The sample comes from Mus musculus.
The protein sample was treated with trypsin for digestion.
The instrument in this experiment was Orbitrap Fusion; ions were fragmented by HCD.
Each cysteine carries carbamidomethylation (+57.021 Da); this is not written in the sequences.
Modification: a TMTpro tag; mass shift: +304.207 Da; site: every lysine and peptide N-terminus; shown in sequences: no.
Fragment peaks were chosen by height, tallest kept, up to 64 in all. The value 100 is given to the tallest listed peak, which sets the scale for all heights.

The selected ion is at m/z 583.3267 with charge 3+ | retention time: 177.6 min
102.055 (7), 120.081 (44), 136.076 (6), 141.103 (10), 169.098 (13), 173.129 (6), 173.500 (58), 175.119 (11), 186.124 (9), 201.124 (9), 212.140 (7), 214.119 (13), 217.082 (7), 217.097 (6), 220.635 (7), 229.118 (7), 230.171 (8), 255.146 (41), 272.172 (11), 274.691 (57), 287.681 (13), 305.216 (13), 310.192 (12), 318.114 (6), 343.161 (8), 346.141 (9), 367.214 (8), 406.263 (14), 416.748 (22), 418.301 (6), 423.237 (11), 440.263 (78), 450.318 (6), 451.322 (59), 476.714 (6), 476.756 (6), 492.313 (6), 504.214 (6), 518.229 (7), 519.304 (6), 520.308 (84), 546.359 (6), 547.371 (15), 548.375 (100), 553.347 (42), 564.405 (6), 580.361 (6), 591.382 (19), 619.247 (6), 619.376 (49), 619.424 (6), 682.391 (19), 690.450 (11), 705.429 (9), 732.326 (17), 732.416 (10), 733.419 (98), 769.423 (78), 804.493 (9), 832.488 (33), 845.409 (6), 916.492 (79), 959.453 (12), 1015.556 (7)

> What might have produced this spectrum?
TNVNVFSELPAPR
How sure: 99%

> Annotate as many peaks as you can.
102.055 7 imm(E)
120.081 44 imm(F)
136.076 6 n/a
141.103 10 int PA-28
169.098 13 int PA
173.129 6 n/a
173.500 58 n/a
175.119 11 y1
186.124 9 int NV-28
201.124 9 n/a
212.140 7 n/a
214.119 13 int NV
217.082 7 int SE
217.097 6 n/a
220.635 7 y4^2
229.118 7 n/a
230.171 8 n/a
255.146 41 y2-17
272.172 11 y2
274.691 57 n/a
287.681 13 n/a
305.216 13 cleaved tag
310.192 12 n/a
318.114 6 n/a
343.161 8 n/a
346.141 9 n/a
367.214 8 n/a
406.263 14 b1
416.748 22 n/a
418.301 6 n/a
423.237 11 y4-17
440.263 78 y4
450.318 6 n/a
451.322 59 n/a
476.714 6 n/a
476.756 6 n/a
492.313 6 a2
504.214 6 n/a
518.229 7 n/a
519.304 6 n/a
520.308 84 b2
546.359 6 n/a
547.371 15 n/a
548.375 100 n/a
553.347 42 y5
564.405 6 n/a
580.361 6 n/a
591.382 19 a3
619.247 6 n/a
619.376 49 b3
619.424 6 n/a
682.391 19 y6
690.450 11 n/a
705.429 9 a4
732.326 17 n/a
732.416 10 n/a
733.419 98 b4
769.423 78 y7
804.493 9 a5
832.488 33 b5
845.409 6 n/a
916.492 79 y8
959.453 12 n/a
1015.556 7 y9